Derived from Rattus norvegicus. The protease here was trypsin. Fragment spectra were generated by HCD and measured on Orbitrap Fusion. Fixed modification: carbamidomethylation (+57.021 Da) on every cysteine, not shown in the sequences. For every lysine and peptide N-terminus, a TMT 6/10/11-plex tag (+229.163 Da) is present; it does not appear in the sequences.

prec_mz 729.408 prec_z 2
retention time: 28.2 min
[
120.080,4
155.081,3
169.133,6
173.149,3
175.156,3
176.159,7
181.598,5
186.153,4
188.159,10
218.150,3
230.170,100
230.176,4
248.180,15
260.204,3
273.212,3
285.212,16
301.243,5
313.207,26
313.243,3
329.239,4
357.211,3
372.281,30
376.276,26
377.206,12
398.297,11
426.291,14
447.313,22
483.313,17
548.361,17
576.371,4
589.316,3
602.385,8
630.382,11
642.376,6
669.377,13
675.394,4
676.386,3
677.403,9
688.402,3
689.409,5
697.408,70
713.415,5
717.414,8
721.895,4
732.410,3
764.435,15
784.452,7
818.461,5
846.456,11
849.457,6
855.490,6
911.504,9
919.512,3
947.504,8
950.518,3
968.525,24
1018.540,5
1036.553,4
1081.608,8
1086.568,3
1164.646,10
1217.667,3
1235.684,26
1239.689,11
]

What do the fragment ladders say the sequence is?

The neutral mass of the precursor (m/z 729.408, 2+) is 1456.801 Da.

Stepping through the y ions from the C-terminus, beginning from water plus a proton (19.018):
y1 376.276: +357.258 = K(+229.16)
y2 447.313: +71.037 = A
y3 548.361: +101.048 = T
y4 677.403: +129.042 = E
y5 764.435: +87.032 = S
y6 911.504: +147.069 = F
y7 968.525: +57.021 = G
y8 1081.608: +113.083 = L/I
Gap between the last y ion and the whole peptide (MH+): 376.20 = M(+15.99) with the terminal +229.16

The matching sequence is M[+15.9949]IGFSETAK, which has a calculated mass of 1456.800 Da. The masses do not tell L from I, so that choice is not read from the ladders.

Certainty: 0.99
Labelled peaks: 230.170 cleaved tag | 697.408 p-CH4SO(2+) | 376.276 y1 | 968.525 y7 | 447.313 y2 | 483.313 b3-CH4SO | 548.361 y3 | 764.435 y5 | 426.291 b2-CH4SO | 377.206 b1 | 630.382 b4-CH4SO | 846.456 b6-CH4SO | 911.504 y6 | 677.403 y4 | 1081.608 y8 | 717.414 b5-CH4SO | 947.504 b7-CH4SO | 1018.540 b8-CH4SO | 120.080 immonium F | 950.518 y7-H2O